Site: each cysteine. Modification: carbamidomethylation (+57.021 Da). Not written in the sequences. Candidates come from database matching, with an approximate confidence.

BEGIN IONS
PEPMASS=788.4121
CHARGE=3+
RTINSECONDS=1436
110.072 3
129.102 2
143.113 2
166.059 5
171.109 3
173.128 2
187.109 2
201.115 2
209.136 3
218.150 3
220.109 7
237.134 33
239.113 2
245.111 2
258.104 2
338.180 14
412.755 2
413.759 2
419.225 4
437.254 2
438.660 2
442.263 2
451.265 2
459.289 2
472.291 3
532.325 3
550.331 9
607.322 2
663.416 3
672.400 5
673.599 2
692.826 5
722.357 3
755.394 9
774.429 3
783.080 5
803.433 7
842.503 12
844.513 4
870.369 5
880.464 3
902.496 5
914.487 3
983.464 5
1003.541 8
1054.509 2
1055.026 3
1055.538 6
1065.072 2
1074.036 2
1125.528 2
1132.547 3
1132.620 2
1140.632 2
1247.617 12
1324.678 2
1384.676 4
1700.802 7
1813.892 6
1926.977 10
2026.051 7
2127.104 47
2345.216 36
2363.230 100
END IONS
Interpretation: VHTVLISTQHDETVTNEQIAK
Assignment confidence: 0.99
PTMs: none
Calculated mass: 2362.2129 Da
Precursor error: +0.7 ppm
Cleavages seen: 13 of 20
Observed mass: 2362.214 Da
Residues the ladder does not order: S7-Q9, D11-E12, T15-E17, Q18-I19, A20-K21
What each peak is: precursor+ = 2363.230, y19+ = 2127.104, b2+ = 237.134, b3+ = 338.180, y11+ = 1247.617, y17+ = 1926.977, y20+++ = 755.394, b5+ = 550.331, y9+ = 1003.541, y7+ = 803.433, y15+ = 1700.802, y18+ = 2026.051, y19-NH3++ = 1055.538, y16+ = 1813.892, y12++ = 692.826, y8+ = 902.496, y12+ = 1384.676, y19-H2O++ = 1055.026, imm(H) = 110.072, a2+ = 209.136, y2+ = 218.150, b6+ = 663.416, b13-H2O++ = 722.357, b5-H2O+ = 532.325, int HT = 239.113, y4-NH3+ = 442.263, int HTVL = 451.265, y4+ = 459.289, b11-H2O++ = 607.322, y1-H2O+ = 129.102, b4+ = 437.254

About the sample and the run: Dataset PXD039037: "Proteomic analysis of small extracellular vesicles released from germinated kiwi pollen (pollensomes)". Source organism: Actinidia chinensis. Recorded for this sample: material: extracellular vesicles from pollen; treatment: germinated pollen; medium: germination medium (10% sucrose, boric acid, calcium nitrate). Digestion of the proteins employed trypsin. The mass spectrometer used for acquisition was TripleTOF 6600.